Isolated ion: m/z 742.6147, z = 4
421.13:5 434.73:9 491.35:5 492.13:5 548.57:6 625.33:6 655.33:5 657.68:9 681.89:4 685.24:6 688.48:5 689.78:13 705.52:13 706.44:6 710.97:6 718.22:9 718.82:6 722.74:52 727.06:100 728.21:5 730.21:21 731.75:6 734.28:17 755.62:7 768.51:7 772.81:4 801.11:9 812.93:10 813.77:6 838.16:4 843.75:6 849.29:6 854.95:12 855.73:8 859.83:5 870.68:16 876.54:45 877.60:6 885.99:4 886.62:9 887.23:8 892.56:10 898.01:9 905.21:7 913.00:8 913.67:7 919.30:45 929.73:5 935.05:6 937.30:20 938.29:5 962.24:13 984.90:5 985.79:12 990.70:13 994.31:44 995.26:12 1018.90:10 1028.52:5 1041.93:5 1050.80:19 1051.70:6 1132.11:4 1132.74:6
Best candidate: NVKPEHYLNTM(+15.99)DFLQAIRETQEKM(+15.99) 99%
Elemental formula: C128H203N35O42S2
Theoretical neutral mass: 2966.4266 Da
Error: +1.0 ppm
Bond coverage: 8 of 23
Observed mass: 2966.430 Da
Identified fragments: y21^3 = 876.54, y16^2 = 994.31, y15^2 = 937.30, y17^2 or y8 = 1050.80, b6 = 705.52, b22^3 = 892.56, y13^2 = 812.93, y14^2 = 886.62, b7^2 = 434.73, b6 M+1 = 706.44, b6-NH3 = 688.48, y18^2 = 1132.11

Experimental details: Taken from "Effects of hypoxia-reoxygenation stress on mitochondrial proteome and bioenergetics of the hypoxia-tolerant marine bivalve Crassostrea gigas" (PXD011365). Sample origin: Magallana gigas. Conditions of this sample: material: gill mitochondria. The proteins had been digested by trypsin. MS2 fragmentation method: CID. Fragment masses are of low resolution, good to about 0.5 m/z.